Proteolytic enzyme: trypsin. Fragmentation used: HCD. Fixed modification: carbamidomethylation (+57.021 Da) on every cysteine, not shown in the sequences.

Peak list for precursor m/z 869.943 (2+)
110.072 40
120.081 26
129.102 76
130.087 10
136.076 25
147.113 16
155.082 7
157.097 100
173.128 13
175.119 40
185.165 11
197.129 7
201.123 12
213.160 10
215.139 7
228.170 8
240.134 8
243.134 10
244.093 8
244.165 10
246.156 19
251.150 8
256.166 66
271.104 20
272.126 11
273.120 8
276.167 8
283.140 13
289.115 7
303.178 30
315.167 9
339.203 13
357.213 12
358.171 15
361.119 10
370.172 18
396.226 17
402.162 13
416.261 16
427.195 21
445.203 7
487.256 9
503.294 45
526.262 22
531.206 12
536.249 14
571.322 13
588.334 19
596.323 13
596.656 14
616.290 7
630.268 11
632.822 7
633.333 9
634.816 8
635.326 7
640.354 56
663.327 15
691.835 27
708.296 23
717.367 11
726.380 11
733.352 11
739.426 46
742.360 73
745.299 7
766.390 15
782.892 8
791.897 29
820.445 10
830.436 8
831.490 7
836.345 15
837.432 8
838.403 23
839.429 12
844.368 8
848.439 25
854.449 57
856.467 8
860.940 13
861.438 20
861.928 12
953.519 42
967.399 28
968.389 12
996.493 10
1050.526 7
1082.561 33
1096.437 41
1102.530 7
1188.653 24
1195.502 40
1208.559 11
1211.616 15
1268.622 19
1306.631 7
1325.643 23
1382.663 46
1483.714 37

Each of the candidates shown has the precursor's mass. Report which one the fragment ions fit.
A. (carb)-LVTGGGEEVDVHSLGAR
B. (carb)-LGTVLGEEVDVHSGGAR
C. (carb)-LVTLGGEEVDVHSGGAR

Option A.

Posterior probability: 0.99
Assigned peaks:
110.072 imm H
129.102 a1+
157.097 b1+
173.128 internal-VT-CO
175.119 y1+
201.123 internal-VT
228.170 a2+
244.093 internal-GGE
246.156 y2+
256.166 b2+
273.120 internal-TGGG
303.178 y3+
315.167 internal-VTGG
339.203 b3-H2O+
357.213 b3+
396.226 b4-H2O+
416.261 y4+
503.294 y5+
634.816 y12++
640.354 y6+
663.327 y13++
691.835 y14++
733.352 y15-H2O++
739.426 y7+
742.360 y15++
791.897 y16++
854.449 y8+
860.940 prec-H2O++
861.438 prec-H2O++ isotope
953.519 y9+
1082.561 y10+
1268.622 y12+
1325.643 y13+
1382.663 y14+
1483.714 y15+